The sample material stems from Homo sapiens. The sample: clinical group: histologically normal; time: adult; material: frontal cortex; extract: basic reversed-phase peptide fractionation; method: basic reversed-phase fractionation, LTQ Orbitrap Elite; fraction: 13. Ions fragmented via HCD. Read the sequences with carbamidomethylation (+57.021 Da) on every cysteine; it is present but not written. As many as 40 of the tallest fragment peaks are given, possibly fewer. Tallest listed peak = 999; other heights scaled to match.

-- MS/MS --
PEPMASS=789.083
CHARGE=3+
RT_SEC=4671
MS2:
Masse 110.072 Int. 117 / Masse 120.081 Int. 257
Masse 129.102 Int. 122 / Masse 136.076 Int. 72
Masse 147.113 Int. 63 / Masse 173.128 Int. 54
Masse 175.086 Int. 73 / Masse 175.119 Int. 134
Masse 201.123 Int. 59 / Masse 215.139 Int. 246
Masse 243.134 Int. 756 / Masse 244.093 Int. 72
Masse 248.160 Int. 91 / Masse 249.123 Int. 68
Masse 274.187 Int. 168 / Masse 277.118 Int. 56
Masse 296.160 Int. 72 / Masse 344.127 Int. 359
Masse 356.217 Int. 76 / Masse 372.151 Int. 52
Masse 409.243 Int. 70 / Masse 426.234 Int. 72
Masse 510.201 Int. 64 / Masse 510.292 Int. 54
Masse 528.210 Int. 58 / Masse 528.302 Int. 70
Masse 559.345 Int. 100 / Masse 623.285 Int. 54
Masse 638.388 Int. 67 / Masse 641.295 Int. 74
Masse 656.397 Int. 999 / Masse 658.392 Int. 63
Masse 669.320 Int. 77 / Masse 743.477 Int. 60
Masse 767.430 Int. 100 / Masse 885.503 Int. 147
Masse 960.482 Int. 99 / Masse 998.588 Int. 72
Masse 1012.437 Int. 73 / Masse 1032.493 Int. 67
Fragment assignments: 147.113 is y1; 248.160 is y2; 559.345 is y5; 656.397 is y6; 885.503 is y8; 998.588 is y9; 243.134 is b2; 356.217 is b3; 129.102 is y1-H2O; 638.388 is y6-H2O; 767.430 is y7-NH3; 215.139 is a2; 173.128 is SI-CO internal; 201.123 is SI internal; 244.093 is NE internal; 296.160 is PPT internal; 344.127 is PMD internal; 372.151 is QNE internal; 409.243 is PPTI internal; 426.234 is PSIQ internal; 510.292 is PPTIT internal; 528.210 is PMDPS internal; 641.295 is PMDPSI internal; 669.320 is PSIQNE internal
Candidate sequences:
- IEIPMDPSIQNELTQPPTITK (confidence 90%)
Modifications: none
Elemental formula: C104H173N25O35S
Theoretical neutral mass: 2364.2247 Da
Explained intensity: 72%
Backbone bonds with an ion: 8 of 20
Source protein: Neurofascin (NFASC, O94856)
Location: 25-45
Neutral mass: 2364.227 Da
Order not fixed by the main ion series: I1-E2, P4-E12, T14-Q15, P17-I19